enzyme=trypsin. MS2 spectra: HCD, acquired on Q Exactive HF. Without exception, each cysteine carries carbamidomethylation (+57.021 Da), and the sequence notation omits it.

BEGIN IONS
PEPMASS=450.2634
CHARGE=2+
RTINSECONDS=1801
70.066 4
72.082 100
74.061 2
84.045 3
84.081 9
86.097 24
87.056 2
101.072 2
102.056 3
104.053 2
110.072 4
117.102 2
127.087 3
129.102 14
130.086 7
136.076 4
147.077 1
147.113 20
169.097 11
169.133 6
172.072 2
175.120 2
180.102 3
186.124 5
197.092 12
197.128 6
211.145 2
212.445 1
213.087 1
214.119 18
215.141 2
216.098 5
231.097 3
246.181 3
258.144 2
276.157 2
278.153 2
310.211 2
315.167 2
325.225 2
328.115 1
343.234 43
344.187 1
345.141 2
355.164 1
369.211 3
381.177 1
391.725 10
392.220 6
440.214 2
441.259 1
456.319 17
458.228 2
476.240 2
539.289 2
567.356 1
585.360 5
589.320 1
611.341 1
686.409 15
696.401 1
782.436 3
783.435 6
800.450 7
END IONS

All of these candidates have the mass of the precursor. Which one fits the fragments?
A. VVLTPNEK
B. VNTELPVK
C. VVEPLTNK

Option B, VNTELPVK. Compare the matched b and y ions: 3 for A, 9 for B and 2 for C.

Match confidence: confident, 99%
Explained peaks:
y(1) +K	147.113
y(2) +V	246.181
y(3) +P	343.234
y(4) +L	456.319
y(5) +E	585.360
y(6) +T	686.409
y(7) +N	800.450
b(2) +VN	214.119
b(3) +T	315.167
y(1)-H2O	129.102
y(1)-NH3	130.086
y(3)-H2O	325.225
y(5)-H2O	567.356
y(7)-H2O	782.436
y(7)-H2O++	391.725
y(7)-NH3++	392.220
b(2)-NH3	197.092
a(2)	186.124
parent-H2O++	441.259
PV-CO internal	169.133
PV internal	197.128
LP internal	211.145
TE-H2O internal	213.087
NT internal	216.098
TE internal	231.097
LPV internal	310.211
NTE internal	345.141
NTEL internal	458.228
imm P	70.066
imm V	72.082
imm T	74.061
imm E-H2O	84.045
imm K-NH3	84.081
imm L/I	86.097
imm N	87.056
imm E	102.056